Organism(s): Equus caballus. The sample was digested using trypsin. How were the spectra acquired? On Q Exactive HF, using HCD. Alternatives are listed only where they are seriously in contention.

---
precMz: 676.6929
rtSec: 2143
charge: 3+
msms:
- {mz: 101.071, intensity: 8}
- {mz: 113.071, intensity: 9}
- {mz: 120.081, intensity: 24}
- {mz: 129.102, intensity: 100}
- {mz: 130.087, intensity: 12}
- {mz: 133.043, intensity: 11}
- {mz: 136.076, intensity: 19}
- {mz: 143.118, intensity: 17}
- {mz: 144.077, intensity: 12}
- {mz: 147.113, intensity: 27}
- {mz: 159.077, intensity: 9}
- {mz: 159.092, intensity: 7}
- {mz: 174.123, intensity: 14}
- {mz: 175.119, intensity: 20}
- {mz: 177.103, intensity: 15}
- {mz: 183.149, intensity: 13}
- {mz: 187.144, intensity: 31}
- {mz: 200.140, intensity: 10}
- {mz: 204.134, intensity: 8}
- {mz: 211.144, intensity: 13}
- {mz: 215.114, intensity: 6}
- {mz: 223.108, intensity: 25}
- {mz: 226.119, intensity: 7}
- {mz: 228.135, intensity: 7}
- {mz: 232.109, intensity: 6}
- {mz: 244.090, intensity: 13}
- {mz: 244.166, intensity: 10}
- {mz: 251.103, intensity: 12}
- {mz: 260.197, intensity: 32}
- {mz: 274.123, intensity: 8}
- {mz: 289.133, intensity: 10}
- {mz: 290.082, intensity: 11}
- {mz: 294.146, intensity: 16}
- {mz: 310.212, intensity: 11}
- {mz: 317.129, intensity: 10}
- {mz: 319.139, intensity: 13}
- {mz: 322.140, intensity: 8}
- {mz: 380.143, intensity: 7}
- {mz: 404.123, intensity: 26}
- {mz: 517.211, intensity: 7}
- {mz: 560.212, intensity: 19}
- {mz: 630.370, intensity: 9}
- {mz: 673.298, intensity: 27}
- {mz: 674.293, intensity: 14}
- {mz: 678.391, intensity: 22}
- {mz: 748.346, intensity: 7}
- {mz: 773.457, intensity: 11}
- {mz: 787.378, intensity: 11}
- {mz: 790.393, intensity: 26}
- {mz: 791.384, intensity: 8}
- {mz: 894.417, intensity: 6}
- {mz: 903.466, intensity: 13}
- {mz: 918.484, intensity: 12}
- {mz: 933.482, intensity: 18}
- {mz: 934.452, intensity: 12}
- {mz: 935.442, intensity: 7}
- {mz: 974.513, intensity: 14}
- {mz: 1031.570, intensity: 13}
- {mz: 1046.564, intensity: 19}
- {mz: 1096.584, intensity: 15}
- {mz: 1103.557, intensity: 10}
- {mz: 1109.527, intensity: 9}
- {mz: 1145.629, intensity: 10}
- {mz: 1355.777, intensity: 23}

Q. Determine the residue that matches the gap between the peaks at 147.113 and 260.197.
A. The match is leucine or isoleucine (L/I): gap 113.084, residue mass 113.084.

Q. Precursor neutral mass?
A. Using (m/z − 1.00728) × 3, the mass is 2027.057 Da.

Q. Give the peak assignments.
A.
- 129.102: a1
- 130.087: y1-NH3
- 133.043: Imm-C(cam)
- 147.113: y1
- 260.197: y2
- 289.133: a2
- 310.212: int. PIV
- 317.129: b2
- 404.123: int. C(cam)EN
- 517.211: int. C(cam)ENI
- 560.212: b4
- 673.298: b5
- 678.391: y12^2
- 773.457: y7
- 933.482: y8
- 1046.564: y9
- 1145.629: y10
- 1355.777: y12

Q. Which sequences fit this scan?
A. (cam)-VC(cam)ENIPIVLC(cam)GNKVDIK
P(correct): 0.90
Alternatives: nothing close

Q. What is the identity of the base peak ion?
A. The identity of the m/z 129.102 peak is a1: the first residue (V), charge 1+, minus CO.

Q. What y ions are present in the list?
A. y1, y2, y7, y8, y9, y10 and y12.

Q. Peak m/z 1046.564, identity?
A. Assignment for m/z 1046.564: y9, i.e. the last 9 residues (LCGNKVDIK), charge 1+.

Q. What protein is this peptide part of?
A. GTP-binding nuclear protein Ran (RAN, A0A3Q2HC57), residues 218 to 234.